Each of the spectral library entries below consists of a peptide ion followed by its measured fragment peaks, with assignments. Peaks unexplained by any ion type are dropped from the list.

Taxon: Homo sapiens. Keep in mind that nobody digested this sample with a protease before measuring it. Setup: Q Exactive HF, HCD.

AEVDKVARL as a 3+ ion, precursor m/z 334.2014
72.082 68 imm(V)
84.046 9 imm(E-H2O)
84.082 26 imm(K-NH3)
86.098 100 imm(L/I)
102.056 57 imm(E)
173.094 92 a(2)
187.110 11 internal VD-CO
201.089 35 b(2)
215.105 10 internal VD
244.132 23 internal DK
285.195 18 y(5)-NH3(2+)
293.708 33 y(5)(2+)
342.217 8 y(3)-NH3
351.222 34 y(6)(2+)
359.243 61 y(3)
400.757 28 y(7)(2+)
456.273 35 y(8)-H2O(2+)
458.313 67 y(4)
465.279 11 y(8)(2+)
586.409 25 y(5)
701.437 33 y(6)
Match confidence: very high, 99%

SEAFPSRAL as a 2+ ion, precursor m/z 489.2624
70.067 18 imm(P)
84.046 6 imm(E-H2O)
86.098 53 imm(L/I)
102.056 12 imm(E)
120.082 27 imm(F)
132.103 17 y(1)
173.094 8 internal EA-CO
189.089 53 a(2)
201.089 6 internal EA
217.084 100 b(2)
272.169 18 y(5)(2+)
288.122 62 b(3)
446.277 6 y(4)
526.305 5 y(5)-NH3
543.330 99 y(5)
690.400 20 y(6)
761.438 38 y(7)
Match confidence: very high, 99%

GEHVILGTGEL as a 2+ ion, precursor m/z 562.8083
84.046 12 imm(E-H2O)
86.098 100 imm(L/I)
102.056 36 imm(E)
110.073 12 imm(H)
132.103 70 y(1)
159.078 15 a(2)
187.073 36 b(2)
237.137 4 internal HV
243.137 25 y(2)-H2O
288.122 5 internal TGE
300.158 5 y(3)-H2O
306.123 4 b(3)-H2O
324.134 24 b(3)
395.206 6 a(4)
423.203 34 b(4)
423.731 4 b(9)-H2O(2+)
508.294 5 a(5)
536.288 22 b(5)
649.373 16 b(6)
706.395 6 b(7)
807.444 4 b(8)
846.456 6 b(9)-H2O
864.465 5 b(9)
993.511 5 b(10)
Match confidence: very high, 99%